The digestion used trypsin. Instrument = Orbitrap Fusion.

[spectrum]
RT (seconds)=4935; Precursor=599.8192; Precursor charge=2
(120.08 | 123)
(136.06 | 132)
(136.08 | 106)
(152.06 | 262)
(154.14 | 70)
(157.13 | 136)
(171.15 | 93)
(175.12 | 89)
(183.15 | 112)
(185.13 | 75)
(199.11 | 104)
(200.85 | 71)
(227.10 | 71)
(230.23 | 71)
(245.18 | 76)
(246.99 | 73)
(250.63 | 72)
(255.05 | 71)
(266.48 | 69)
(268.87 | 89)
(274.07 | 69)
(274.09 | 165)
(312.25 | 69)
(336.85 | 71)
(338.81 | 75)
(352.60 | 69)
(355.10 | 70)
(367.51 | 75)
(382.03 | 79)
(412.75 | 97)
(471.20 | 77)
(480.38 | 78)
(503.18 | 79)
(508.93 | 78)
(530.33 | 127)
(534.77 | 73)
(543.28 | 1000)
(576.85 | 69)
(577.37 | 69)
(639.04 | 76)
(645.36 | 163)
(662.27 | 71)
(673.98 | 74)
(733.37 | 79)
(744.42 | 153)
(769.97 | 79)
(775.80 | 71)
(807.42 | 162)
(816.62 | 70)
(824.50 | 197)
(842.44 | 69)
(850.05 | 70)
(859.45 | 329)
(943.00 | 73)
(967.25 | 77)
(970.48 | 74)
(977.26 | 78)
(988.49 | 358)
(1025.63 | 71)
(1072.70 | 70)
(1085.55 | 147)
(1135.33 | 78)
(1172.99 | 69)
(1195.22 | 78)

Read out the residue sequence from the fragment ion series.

The precursor sits at m/z 599.8192 with charge 2+, so the neutral mass is 1197.624 Da.

The y ions, taken from the C-terminus, build up from water plus a proton (19.018):
y1 175.12: +156.10 = R
y 530.33: +355.21 = a stretch that the mass alone does not identify
y 645.36: +115.03 = D
y 744.42: +99.06 = V
y 859.45: +115.03 = D
y 988.49: +129.04 = E
y 1085.55: +97.06 = P
The gap from the last y ion to the whole peptide (MH+) is 113.08, which corresponds to L/I

Result: LPEDVD{355.21}R, incomplete where a mass is shown. Mass does not tell L from I, so L stands for either.

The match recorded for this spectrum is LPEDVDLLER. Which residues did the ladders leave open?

355.21 = LLE (calculated 355.211)
Peptide mass: 1197.624 Da (calculated).

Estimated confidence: 0.99
Ion assignments:
543.28: y9++
988.49: y8
859.45: y7
645.36: y5
744.42: y6
1085.55: y9
530.33: y4
183.15: a2
175.12: y1
970.48: y8-H2O